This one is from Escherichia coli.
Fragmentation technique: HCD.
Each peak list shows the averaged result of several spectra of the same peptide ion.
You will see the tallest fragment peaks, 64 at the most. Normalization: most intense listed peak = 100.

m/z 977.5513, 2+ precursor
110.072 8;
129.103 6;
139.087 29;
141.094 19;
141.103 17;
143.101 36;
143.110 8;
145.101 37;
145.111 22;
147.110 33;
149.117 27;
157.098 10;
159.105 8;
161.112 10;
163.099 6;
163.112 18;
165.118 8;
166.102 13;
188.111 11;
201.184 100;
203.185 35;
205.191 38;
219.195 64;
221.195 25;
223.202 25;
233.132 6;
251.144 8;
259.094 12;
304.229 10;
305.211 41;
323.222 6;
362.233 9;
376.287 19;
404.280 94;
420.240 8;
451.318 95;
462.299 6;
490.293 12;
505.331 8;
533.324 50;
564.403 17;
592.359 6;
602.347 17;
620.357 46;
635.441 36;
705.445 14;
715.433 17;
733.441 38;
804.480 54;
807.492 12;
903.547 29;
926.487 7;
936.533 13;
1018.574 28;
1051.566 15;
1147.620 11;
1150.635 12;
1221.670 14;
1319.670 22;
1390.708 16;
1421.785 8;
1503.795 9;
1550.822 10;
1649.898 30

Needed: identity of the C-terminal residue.
Lysine, symbol K.

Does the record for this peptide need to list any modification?
Yes. To be listed: an iTRAQ 8-plex tag on the N-terminus and an iTRAQ 8-plex tag on K13.

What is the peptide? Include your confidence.
(itraq8)-VESLAVDEGDAIK(itraq8)
Probability: 99%

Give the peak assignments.
305.211: tag ion | 376.287: a1 | 404.280: b1 | 451.318: y1 | 505.331: a2 | 533.324: b2 | 564.403: y2 | 592.359: a3 | 602.347: b3-18 | 620.357: b3 | 635.441: y3 | 705.445: a4 | 715.433: b4-18 | 733.441: b4 | 804.480: b5 | 807.492: y5 | 903.547: b6 | 936.533: y6 | 1018.574: b7 | 1051.566: y7 | 1147.620: b8 | 1150.635: y8 | 1221.670: y9 | 1319.670: b10 | 1390.708: b11 | 1421.785: y11 | 1503.795: b12 | 1550.822: y12

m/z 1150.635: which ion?
m/z 1150.635 is labelled y8, which refers to the last 8 residues (VDEGDAIK), charge 1+.